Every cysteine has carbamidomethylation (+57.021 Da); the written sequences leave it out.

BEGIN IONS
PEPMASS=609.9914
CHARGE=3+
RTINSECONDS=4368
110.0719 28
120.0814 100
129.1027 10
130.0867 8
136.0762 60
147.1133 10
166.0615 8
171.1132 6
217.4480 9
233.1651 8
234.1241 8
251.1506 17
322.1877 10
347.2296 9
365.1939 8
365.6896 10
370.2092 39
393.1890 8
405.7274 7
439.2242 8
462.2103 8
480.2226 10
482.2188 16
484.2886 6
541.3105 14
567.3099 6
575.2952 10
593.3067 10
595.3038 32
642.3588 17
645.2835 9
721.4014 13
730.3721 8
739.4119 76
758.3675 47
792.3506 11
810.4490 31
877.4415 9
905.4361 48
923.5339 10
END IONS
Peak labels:
y1 +K 147.11
y3 +SL 347.23
y4 +H 484.29
y5 +G 541.31
y6 +T 642.36
y7 +P 739.41
y7^2 370.21
y8 +A 810.45
y8^2 405.73
y9 +I 923.53
b2 +IH 251.15
b3 +A 322.19
b4 +C 482.22
b5 +L 595.30
b6 +Y 758.37
b7 +F 905.44
y1-H2O 129.10
y1-NH3 130.09
y7-H2O 721.40
a5 567.31
a6 730.37
a7 877.44
internal PTGH 393.19
internal PTGHS 480.22
internal PTGHSL 593.31
imm(H) 110.07
imm(F) 120.08
imm(Y) 136.08
Assignment: IHACLYFIAPTGHSLK
Probability: 99%
PTMs: only the fixed ones; Error: +1.2 ppm; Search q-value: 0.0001; Source protein: Septin-11 (SEPTIN11, Q9NVA2); Residues: 147-162; Taxon: Homo sapiens; Neutral mass: 1826.952 Da

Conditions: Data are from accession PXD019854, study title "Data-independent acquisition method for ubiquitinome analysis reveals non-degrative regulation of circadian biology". The sample material stems from Homo sapiens. Sample details: strain: U2OS; material: cells; treatment: MG132 (proteasome inhibitor); dose: 10 µM; time: 4 h; medium: DMEM with 10% fetal bovine serum; extract: diGly (K-ε-GG) antibody enrichment; fraction: pool P1. The peptides result from digestion with trypsin. MS instrument: Q Exactive | fragmentation: HCD.